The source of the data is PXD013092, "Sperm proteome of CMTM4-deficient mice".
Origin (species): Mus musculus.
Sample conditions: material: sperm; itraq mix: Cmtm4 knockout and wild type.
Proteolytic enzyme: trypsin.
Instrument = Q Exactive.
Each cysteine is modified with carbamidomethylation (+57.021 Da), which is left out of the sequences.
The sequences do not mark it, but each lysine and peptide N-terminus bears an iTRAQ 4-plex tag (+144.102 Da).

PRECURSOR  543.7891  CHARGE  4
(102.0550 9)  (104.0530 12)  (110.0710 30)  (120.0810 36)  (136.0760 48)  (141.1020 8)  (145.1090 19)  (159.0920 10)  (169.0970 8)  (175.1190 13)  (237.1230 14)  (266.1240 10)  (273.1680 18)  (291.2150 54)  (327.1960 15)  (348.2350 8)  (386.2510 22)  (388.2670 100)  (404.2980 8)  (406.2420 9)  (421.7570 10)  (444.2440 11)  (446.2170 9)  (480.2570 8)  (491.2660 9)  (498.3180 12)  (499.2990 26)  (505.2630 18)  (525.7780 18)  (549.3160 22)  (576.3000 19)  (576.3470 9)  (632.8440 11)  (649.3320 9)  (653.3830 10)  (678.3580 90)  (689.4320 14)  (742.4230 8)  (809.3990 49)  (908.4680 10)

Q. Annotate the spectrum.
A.
imm E: 102.0550
imm M: 104.0530
imm H: 110.0710
imm F: 120.0810
imm Y: 136.0760
intact tag: 145.1090
int HQ: 266.1240
b_1: 273.1680
y_1: 291.2150
y_4++: 327.1960
b_2: 386.2510
y_2: 388.2670
y_6++: 444.2440
y_3-H2O: 498.3180
y_3-NH3: 499.2990
y_7++: 525.7780
b_3: 549.3160
y_8++: 576.3000
y_9++: 632.8440
y_4: 653.3830
b_4: 678.3580
b_5: 809.3990
b_6: 908.4680

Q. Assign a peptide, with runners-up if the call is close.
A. QLYEMVLTYSFHQPK
Estimated confidence: confident
Lower-ranked matches: none